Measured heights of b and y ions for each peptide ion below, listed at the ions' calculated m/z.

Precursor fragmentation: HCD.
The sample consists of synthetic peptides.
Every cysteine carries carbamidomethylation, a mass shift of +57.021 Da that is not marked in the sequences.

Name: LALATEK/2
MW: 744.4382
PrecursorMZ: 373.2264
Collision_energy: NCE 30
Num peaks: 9
147.113 210 y1
185.128 719 b2
276.155 250 y2
281.166 30 y5²⁺
298.213 30 b3
377.203 519 y3
448.240 529 y4
561.324 999 y5
632.361 949 y6

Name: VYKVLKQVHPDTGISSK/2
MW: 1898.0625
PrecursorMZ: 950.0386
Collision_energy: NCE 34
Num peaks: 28
147.113 60 y1
234.145 70 y2
263.139 110 b2
321.177 260 y3
391.234 180 b3
434.261 40 y4
490.302 579 b4
592.330 280 y6
603.386 180 b5
707.357 90 y7
731.481 50 b6
733.412 60 b13²⁺
754.925 60 y14²⁺
789.954 30 b14²⁺
804.410 999 y8
818.973 110 y15²⁺
859.540 80 b7
876.986 20 b16²⁺
900.504 70 y16²⁺
941.469 310 y9
958.608 140 b8
1040.537 170 y10
1095.667 300 b9
1168.596 210 y11
1296.691 250 y12
1307.747 40 b11
1409.775 250 y13
1508.843 130 y14

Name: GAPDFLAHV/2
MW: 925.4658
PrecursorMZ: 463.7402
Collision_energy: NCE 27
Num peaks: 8
129.066 30 b2
255.145 40 y2
326.182 30 y3
399.711 999 y7²⁺
439.266 30 y4
586.335 90 y5
701.362 100 y6
798.414 80 y7

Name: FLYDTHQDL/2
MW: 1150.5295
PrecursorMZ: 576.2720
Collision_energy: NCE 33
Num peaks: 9
132.102 50 y1
247.129 30 y2
261.160 390 b2
375.187 130 y3
512.246 380 y4
613.294 380 y5
728.321 300 y6
891.384 999 y7
1004.468 190 y8

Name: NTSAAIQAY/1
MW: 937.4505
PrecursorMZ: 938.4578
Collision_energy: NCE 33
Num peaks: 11
182.081 220 y1
216.098 699 b2
253.118 30 y2
303.130 90 b3
374.167 450 b4
381.177 120 y3
445.204 999 b5
494.261 30 y4
558.288 150 b6
686.347 30 b7
757.384 30 b8

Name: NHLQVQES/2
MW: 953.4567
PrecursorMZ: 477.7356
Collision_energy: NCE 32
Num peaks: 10
106.050 330 y1
247.130 80 b4²⁺
252.109 509 b2
296.664 30 b5²⁺
363.151 20 y3
365.193 509 b3
493.252 999 b4
592.320 569 b5
720.379 230 b6
849.421 40 b7

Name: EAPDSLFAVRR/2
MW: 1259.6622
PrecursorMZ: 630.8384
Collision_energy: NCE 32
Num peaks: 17
175.119 230 y1
201.087 40 b2
324.701 20 y5²⁺
331.220 10 y2
381.243 20 y6²⁺
424.759 999 y7²⁺
430.288 20 y3
482.272 30 y8²⁺
501.326 40 y4
530.799 769 y9²⁺
566.317 450 y10²⁺
648.394 70 y5
761.478 20 y6
848.510 30 y7
963.537 20 y8
1060.590 30 y9
1086.558 60 b10

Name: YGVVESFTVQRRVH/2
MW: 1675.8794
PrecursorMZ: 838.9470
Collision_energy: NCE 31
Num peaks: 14
156.077 869 y1
221.092 370 b2
255.145 130 y2
320.160 659 b3
411.246 190 y3
419.229 140 b4
565.315 999 y9²⁺
629.836 90 y10²⁺
635.304 80 b6
679.370 150 y11²⁺
711.878 779 b12²⁺
728.905 110 y12²⁺
761.412 310 b13²⁺
1266.648 100 b11

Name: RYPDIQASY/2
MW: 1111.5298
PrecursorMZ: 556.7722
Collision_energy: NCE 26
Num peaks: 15
182.081 809 y1
269.113 889 y2
320.172 90 b2
323.171 180 b5²⁺
340.150 130 y3
387.201 659 b6²⁺
422.719 370 b7²⁺
466.235 220 b8²⁺
468.209 40 y4
532.251 500 b4
645.336 490 b5
773.394 919 b6
793.373 40 y7
844.431 999 b7
931.463 490 b8

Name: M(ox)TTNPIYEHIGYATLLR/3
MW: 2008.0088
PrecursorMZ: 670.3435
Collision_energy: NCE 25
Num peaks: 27
175.119 30 y1
249.090 340 b2
288.203 10 y2
350.138 50 b3
401.287 10 y3
464.181 100 b4
502.335 40 y4
522.303 60 y9²⁺
552.245 70 b9²⁺
573.372 60 y5
586.825 40 y10²⁺
608.787 40 b10²⁺
668.356 200 y11²⁺
674.318 20 b6
724.898 50 y12²⁺
736.435 50 y6
754.348 10 b13²⁺
773.425 999 y13²⁺
793.457 330 y7
830.446 370 y14²⁺
837.381 10 b7
880.970 529 y15²⁺
906.541 100 y8
931.494 100 y16²⁺
1043.600 60 y9
1172.642 30 y10
1335.706 40 y11

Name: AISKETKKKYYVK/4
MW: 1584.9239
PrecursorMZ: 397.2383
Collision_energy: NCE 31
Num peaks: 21
147.113 420 y1
185.128 90 b2
246.181 90 y2
338.882 80 b9³⁺
350.705 30 y5²⁺
353.218 60 y8³⁺
393.236 70 b10³⁺
409.245 80 y3
414.753 50 y6²⁺
438.931 90 y10³⁺
467.942 999 y11³⁺
478.800 30 y7²⁺
505.636 120 y12³⁺
529.324 120 y8²⁺
572.308 120 y4
593.845 310 y9²⁺
657.893 110 y10²⁺
700.403 80 y5
701.409 270 y11²⁺
758.441 20 b7
828.498 40 y6

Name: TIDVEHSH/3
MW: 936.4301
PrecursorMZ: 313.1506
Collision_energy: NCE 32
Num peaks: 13
156.077 754 y1
190.587 70 y3²⁺
215.139 35 b2
243.109 999 y2
255.109 35 y4²⁺
304.643 70 y5²⁺
330.166 35 b3
348.172 53 b6²⁺
362.156 263 y6²⁺
380.168 368 y3
509.210 280 y4
608.279 88 y5
723.306 140 y6